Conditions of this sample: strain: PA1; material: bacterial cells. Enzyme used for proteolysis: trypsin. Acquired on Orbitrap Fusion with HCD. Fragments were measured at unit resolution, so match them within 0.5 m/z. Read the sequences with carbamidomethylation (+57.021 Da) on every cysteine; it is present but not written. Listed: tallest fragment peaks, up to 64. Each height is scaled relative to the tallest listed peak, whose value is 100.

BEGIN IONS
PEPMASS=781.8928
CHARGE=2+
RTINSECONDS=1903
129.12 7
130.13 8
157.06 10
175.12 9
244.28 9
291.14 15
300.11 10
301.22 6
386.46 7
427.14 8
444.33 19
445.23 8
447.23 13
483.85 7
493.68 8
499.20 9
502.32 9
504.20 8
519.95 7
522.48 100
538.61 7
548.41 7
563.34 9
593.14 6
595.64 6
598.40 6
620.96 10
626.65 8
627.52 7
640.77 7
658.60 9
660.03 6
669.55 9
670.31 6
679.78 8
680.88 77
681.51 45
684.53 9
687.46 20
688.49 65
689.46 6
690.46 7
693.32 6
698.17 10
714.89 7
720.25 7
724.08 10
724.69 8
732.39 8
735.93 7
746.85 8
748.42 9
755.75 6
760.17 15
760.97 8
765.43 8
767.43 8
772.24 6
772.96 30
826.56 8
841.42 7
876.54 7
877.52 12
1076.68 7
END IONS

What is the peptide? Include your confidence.
SDTTDTVGVAGDRIR
Reliability: very strong

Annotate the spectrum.
522.48 → y10 2+
680.88 → y13 2+
772.96 → prec-H2O 2+
687.46 → y6
444.33 → y3
157.06 → y1-H2O
502.32 → b5-H2O
175.12 → y1 or a2
826.56 → y8-NH3
720.25 → b7
876.54 → b9
598.40 → y5-H2O
593.14 → a6

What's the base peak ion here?
It is y10 2+ at m/z 522.48: the last 10 residues (TVGVAGDRIR), charge 2+.

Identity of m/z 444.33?
Peak m/z 444.33 -> y3: the last 3 residues (RIR), charge 1+.

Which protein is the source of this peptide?
DUF2312 domain-containing protein (KEC54_00620, A0AAX3WFF4), residues 2 to 16.